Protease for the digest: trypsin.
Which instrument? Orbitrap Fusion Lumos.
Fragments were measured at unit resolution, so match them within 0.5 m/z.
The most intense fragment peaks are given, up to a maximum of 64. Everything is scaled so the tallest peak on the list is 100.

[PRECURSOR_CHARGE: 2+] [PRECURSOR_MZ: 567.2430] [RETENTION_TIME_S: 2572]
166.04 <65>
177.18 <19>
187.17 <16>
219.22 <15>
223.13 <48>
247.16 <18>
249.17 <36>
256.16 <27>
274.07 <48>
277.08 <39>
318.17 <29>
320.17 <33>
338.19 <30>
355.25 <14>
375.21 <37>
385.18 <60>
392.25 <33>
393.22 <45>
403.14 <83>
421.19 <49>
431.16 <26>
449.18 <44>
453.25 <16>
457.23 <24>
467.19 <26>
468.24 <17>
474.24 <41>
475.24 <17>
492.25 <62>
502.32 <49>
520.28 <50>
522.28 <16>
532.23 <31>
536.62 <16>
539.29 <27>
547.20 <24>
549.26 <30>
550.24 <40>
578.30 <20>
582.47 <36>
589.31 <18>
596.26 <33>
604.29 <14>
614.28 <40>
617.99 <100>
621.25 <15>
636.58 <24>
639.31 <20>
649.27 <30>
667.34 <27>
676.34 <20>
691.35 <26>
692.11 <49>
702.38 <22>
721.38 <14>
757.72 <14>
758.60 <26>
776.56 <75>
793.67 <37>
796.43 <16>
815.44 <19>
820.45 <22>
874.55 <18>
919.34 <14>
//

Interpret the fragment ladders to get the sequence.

The precursor at m/z 567.2430, charge 2+, has a neutral mass of 1132.471 Da.

y series, reading in from the C-terminus, initial value water plus a proton (19.018):
y1 166.04: +147.02 = F
y2 223.13: +57.09 = G
y3 338.19: +115.06 = D
y4 467.19: +129.00 = E
y5 614.28: +147.09 = F
Last y ion to whole peptide (MH+): 519.20 = residues not identified by this step

With a proton (1.007) as the starting point, the b ladder from the N-terminus reads:
b(n) 274.07: +273.06 = a gap that could be C(+57.02) + L/I, or S + W
b(n) 421.19: +147.12 = F
b(n) 520.28: +99.09 = V
b(n) 667.34: +147.06 = F
b(n) 796.43: +129.09 = E
The gap from the last b ion to the whole peptide (MH+, less water) is 319.04, which corresponds to a gap that could be R + Y

Sequence with mass gaps: [273.06 Da]FVFEDGF.

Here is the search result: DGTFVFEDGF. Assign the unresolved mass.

273.06: DGT, 273.096 by calculation
The peptide's calculated mass is 1132.471 Da.

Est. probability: 99%
Fragment assignments: 166.04: y(1)+, 223.13: y(2)+, 338.19: y(3)+, 467.19: y(4)+, 614.28: y(5)+, 274.07: b(3)+, 421.19: b(4)+, 520.28: b(5)+, 667.34: b(6)+, 796.43: b(7)+, 256.16: b(3)-H2O+, 403.14: b(4)-H2O+, 649.27: b(6)-H2O+, 393.22: a(4)+, 639.31: a(6)+